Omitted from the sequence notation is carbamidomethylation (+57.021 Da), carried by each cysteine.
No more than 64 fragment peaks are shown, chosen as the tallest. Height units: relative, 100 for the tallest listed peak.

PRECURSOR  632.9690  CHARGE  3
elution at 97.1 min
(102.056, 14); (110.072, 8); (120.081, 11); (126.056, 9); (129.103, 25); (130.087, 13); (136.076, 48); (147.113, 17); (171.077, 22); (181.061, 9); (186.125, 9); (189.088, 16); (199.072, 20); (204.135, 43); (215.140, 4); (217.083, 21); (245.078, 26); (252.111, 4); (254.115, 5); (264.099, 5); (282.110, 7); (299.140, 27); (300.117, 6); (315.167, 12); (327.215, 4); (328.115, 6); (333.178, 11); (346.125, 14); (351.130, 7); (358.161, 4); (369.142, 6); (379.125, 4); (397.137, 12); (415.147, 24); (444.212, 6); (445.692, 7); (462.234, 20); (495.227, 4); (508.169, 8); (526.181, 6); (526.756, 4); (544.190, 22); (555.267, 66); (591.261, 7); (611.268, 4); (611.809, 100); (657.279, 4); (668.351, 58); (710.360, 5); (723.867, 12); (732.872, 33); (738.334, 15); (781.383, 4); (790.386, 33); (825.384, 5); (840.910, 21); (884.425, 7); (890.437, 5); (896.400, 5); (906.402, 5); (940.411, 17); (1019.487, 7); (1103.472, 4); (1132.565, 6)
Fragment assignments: 147.113 [y1], 204.135 [y2], 333.178 [y3], 591.261 [y5], 738.334 [y6], 896.400 [y8], 526.756 [y9^2+], 555.267 [y10^2+], 611.809 [y11^2+], 668.351 [y12^2+], 732.872 [y13^2+], 790.386 [y14^2+], 840.910 [y15^2+], 884.425 [y16^2+], 217.083 [b2], 129.103 [y1-18], 130.087 [y1-17], 186.125 [y2-18], 315.167 [y3-18], 444.212 [y4-18], 723.867 [y13-18^2+], 781.383 [y14-18^2+], 199.072 [b2-18], 300.117 [b3-18], 415.147 [b4-18], 544.190 [b5-18], 657.279 [b6-18], 102.056 [a1], 189.088 [a2], 245.078 [int DE], 327.215 [int LGR], 328.115 [int TDE-18], 346.125 [int TDE], 358.161 [int DEI], 120.081 [Imm-F]
Likeliest peptide: ESTDEILGRSAFEEEGK
Posterior probability: 99%
Modifications: none
Matched intensity: 71%
Bonds covered: 14 of 16
Protein's organism: Homo sapiens
Observed mass: 1895.885 Da

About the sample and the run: Sample organism: Homo sapiens. Experimental condition: method: Q Exactive, LC-MS/MS. Digestion protease: trypsin. The method of fragmentation was HCD.